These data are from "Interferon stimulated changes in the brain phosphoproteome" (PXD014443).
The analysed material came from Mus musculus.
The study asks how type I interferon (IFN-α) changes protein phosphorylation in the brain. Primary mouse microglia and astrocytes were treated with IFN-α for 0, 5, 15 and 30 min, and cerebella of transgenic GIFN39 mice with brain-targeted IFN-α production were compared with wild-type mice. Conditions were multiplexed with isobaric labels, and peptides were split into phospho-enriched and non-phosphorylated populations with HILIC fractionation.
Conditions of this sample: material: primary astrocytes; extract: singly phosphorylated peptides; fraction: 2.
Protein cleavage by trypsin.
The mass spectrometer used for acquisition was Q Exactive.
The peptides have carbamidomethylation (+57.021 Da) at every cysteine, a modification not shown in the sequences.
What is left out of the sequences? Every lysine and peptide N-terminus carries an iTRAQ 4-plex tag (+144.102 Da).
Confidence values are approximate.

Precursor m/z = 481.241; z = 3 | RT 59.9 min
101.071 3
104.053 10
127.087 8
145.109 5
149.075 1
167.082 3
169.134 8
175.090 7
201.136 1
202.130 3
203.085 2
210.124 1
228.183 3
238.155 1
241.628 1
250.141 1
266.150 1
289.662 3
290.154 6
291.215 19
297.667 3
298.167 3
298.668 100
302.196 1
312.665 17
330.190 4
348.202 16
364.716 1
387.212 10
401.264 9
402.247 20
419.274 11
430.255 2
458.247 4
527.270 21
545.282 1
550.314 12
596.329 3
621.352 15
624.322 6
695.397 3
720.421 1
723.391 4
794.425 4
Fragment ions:
- Imm-Q, 101.071
- Imm-M, 104.053
- whole tag, 145.109
- int. AM-CO, 175.090
- b1+, 202.130
- int. AM, 203.085
- y1+, 291.215
- a2+, 302.196
- b2+, 330.190
- b3+, 387.212
- y2-H2O+, 401.264
- y2-NH3+, 402.247
- y2+, 419.274
- a4+, 430.255
- b4+, 458.247
- b5-H3PO4+, 527.270
- y3+, 550.314
- y4+, 621.352
- b6-H3PO4+, 624.322
- y5+, 720.421
- b7-H3PO4+, 723.391
- b8-H3PO4+, 794.425
First choice: GQGAS[+79.9663]PVAMQK, very strong
Formula: C52[13C]6H101N16[15N]2O20PS | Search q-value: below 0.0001 | Protein's organism: Mus musculus | Neutral mass: 1440.701 Da